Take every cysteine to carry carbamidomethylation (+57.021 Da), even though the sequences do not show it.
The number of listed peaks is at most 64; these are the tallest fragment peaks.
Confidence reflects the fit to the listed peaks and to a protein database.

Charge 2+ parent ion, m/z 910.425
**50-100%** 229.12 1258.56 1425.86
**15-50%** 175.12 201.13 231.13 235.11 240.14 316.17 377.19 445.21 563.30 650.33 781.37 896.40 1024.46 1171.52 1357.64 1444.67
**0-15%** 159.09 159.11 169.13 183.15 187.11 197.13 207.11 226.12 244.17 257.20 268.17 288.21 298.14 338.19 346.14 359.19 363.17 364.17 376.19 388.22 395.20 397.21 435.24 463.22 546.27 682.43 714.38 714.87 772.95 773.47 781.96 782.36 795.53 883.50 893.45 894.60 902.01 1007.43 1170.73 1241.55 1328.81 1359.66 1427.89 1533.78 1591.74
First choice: VEFSVSFQDMSPQYR, 0.99
Mods: none
Monoisotopic mass: 1818.8247 Da
Backbone bonds with an ion: 11 of 14
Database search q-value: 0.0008
Measured neutral mass: 1818.835 Da
Peptide ends: one end was not made by the enzyme
Residues whose order the peaks leave open: V1-E2, S6-F7, P12-Q13
Annotation: [(159.11, "SV-CO internal"), (175.12, "y1+"), (187.11, "SV internal"), (201.13, "a2+"), (207.11, "FS-CO internal"), (226.12, "PQ internal"), (229.12, "b2+"), (235.11, "FS internal"), (338.19, "y2+"), (363.17, "SFQ internal"), (376.19, "b3+"), (445.21, "b4-H2O+"), (463.22, "b4+"), (546.27, "y4-NH3+"), (563.30, "y4+"), (650.33, "y5+"), (781.37, "y6+"), (896.40, "y7+"), (1007.43, "y8-NH3+"), (1024.46, "y8+"), (1258.56, "y10+"), (1357.64, "y11+"), (1444.67, "y12+"), (1591.74, "y13+")]

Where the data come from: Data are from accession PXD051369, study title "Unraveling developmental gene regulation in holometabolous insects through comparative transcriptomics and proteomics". The biological source of the sample is Bombyx mori. Experimental condition: material: whole animal; time: egg, freshly laid (white); stage: egg. The protease here was trypsin. Fragmentation: HCD; instrument: Orbitrap Exploris 480.